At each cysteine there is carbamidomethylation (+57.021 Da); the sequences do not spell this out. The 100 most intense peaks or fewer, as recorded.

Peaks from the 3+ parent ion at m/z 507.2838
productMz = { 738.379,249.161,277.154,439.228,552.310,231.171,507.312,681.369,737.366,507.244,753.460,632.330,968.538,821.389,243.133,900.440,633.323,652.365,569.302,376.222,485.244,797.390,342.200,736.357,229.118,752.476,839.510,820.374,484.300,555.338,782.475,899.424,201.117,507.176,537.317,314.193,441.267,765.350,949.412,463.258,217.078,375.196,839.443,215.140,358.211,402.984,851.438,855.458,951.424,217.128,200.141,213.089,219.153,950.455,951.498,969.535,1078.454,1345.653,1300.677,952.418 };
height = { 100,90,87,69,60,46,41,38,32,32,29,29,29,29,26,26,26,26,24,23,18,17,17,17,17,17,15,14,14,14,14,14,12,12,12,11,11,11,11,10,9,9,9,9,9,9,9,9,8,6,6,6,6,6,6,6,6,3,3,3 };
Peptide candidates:
1. KELIANLGEIYTR, probability 90%
Modified residues: none
Calculated monoisotopic mass: 1518.8406 Da
Precursor mass error: -7.2 ppm
Intensity explained: 32%
Bonds covered: 5 of 12
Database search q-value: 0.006
Precursor neutral mass: 1518.830 Da
Residues whose order the peaks leave open: K1-A5, N6-L7, Y11-R13
Peak annotations: 439.228 -> y3 | 552.310 -> y4 | 681.369 -> y5 | 738.379 -> y6 | 555.338 -> b5 | 782.475 -> b7 | 839.510 -> b8 | 968.538 -> b9 | 652.365 -> b6-NH3 | 951.498 -> b9-NH3 | 507.244 -> internal EIYT | 969.535 -> b9 iso1

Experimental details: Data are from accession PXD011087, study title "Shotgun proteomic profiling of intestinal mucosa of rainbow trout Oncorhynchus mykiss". The sample under study is from Oncorhynchus mykiss. Recorded for this sample: material: posterior intestinal mucosa; treatment: Yersinia ruckeri biotype 2 (A7959-11) bath exposure; time: 3 days post exposure; extract: FASP tryptic digest. For digestion, trypsin was used. Recorded on TripleTOF 5600.